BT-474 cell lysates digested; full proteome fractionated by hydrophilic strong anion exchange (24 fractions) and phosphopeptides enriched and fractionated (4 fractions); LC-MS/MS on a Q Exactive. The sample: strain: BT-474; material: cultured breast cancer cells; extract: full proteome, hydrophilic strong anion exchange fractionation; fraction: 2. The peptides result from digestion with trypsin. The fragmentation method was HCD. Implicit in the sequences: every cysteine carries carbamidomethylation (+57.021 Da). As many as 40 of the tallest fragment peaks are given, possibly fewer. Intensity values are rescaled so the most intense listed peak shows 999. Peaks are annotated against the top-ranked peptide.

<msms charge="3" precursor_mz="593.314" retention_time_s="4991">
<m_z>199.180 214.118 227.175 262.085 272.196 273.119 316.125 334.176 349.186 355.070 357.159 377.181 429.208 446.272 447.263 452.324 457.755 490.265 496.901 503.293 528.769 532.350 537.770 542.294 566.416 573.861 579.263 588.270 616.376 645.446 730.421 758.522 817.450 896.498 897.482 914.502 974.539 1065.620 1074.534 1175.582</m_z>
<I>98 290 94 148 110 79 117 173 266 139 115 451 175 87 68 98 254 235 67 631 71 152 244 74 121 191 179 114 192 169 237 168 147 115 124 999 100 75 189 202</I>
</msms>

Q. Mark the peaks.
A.
m/z 446.27: y4
m/z 503.29: y5 +G
m/z 616.38: y6 +L
m/z 730.42: y7 +N
m/z 817.45: y8 +S
m/z 914.50: y9 +P
m/z 457.76: y9++
m/z 1074.53: y10 +C
m/z 537.77: y10++
m/z 1175.58: y11 +T
m/z 214.12: b2 +[Carbamyl]-LG
m/z 377.18: b3 +Y
m/z 490.27: b4 +I
m/z 896.50: y9-H2O
m/z 897.48: y9-NH3
m/z 528.77: y10-H2O++
m/z 349.19: a3
m/z 199.18: internal IL-CO
m/z 227.18: internal IL
m/z 262.09: internal TC
m/z 334.18: internal GYI

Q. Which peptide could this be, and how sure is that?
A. [Carbamyl]-LGYILTCPSNLGTGLR (0.99)

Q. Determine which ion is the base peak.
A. m/z 914.502 is identified as y9, representing the last 9 residues (PSNLGTGLR), charge 1+.

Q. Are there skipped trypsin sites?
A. There are none.

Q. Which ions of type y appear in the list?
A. y4, y5, y6, y7, y8, y9, y10 and y11.